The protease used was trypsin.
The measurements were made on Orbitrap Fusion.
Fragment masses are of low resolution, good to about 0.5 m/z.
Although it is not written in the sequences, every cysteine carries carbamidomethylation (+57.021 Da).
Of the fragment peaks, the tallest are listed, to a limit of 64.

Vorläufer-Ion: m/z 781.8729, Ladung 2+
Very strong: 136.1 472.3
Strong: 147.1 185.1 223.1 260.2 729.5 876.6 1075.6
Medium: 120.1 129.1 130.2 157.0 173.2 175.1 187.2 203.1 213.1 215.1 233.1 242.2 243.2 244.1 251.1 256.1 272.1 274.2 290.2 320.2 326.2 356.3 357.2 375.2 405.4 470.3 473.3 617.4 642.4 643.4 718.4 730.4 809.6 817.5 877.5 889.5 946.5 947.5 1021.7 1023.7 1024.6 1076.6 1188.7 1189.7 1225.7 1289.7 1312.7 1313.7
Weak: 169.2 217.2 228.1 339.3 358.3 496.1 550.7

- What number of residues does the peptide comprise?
  Residues: 14.

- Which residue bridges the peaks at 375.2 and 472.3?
  Gap: 97.1 | Match: proline (P) | Residue mass: 97.1

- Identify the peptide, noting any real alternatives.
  {"YSSSDFFSGLPDIK": 0.99}

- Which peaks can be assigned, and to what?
  y4 = 472.3; y2 = 260.2; a2 = 223.1; y7 = 729.5; y1 = 147.1; y8 = 876.6; y2-NH3 = 243.2; y3-H2O = 357.2; immonium F = 120.1; b2 = 251.1; y6 = 642.4; y9 = 1023.7; y4 M+1 = 473.3; b2-H2O = 233.1; y3 = 375.2; y7 M+1 = 730.4; y1-H2O = 129.1; y2-H2O = 242.2; y8 M+1 = 877.5; y12 = 1312.7; y11 = 1225.7; y9 M+1 = 1024.6; y12 M+1 = 1313.7; y3-H2O M+1 = 358.3

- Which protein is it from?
  Metalloprotease PmbA homolog (pmbA, P57191), residues 98 to 111.

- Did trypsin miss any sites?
  The peptide contains none.

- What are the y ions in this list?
  y1, y2, y3, y4, y6, y7, y8, y9, y11 and y12.